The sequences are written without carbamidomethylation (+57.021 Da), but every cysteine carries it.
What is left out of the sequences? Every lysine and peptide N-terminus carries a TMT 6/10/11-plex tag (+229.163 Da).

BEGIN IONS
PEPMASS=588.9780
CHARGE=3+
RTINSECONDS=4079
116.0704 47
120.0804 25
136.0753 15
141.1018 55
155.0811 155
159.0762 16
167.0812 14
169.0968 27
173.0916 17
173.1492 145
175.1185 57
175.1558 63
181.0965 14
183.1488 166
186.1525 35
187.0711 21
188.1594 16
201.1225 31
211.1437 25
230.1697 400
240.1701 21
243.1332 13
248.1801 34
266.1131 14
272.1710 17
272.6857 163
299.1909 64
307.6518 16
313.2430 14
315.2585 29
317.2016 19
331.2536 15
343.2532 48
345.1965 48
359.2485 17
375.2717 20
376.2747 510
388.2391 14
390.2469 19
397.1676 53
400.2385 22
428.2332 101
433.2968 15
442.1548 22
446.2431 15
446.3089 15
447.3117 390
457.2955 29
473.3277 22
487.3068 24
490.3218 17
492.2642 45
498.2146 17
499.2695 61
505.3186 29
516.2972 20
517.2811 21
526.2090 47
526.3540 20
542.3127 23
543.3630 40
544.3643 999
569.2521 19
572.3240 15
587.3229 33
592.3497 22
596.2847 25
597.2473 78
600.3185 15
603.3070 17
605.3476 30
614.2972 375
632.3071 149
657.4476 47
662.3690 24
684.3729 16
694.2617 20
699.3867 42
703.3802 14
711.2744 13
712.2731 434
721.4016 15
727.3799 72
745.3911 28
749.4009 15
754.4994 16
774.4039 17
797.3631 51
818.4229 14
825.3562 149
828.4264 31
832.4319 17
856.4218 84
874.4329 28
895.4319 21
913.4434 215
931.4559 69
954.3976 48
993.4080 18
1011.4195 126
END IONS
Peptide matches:
1) S(ph)EADIEGPLPAK (confident, 99%)
Modified residues: phosphorylation on S1
Chemical formula: C69[13C]8H128N15[15N]2O27P
Monoisotopic mass: 1763.9112 Da
Mass error: +0.5 ppm
Explained intensity: 72%
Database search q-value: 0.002
Source protein: Protein SON (SON, P18583)
Species: Homo sapiens
Residues the ladder does not order: none
Peak assignments: int PA-CO 141.1018, int GP 155.0811, int AD-CO 159.0762, int PA 169.0968, int PL-CO 183.1488, int AD 187.0711, int PL 211.1437, whole tag 230.1697, int IE 243.1332, y3^2 272.6857, y1-NH3 359.2485, y1 376.2747, b1 397.1676, b2-H3PO4 428.2332, y2 447.3117, a2 498.2146, b3-H3PO4 499.2695, b2 526.2090, y3-H2O 526.3540, y3 544.3643, a3 569.2521, b3 597.2473, b4-H3PO4 614.2972, y4 657.4476, b4-H2O 694.2617, b4 712.2731, b5-H3PO4 727.3799, y5 754.4994, a5 797.3631, b5 825.3562, b6-H3PO4 856.4218, b7-H3PO4 913.4434, b6 954.3976, b7-H2O 993.4080, b7 1011.4195

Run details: Sample: Homo sapiens. enzyme=trypsin. The measurements were made on Q Exactive.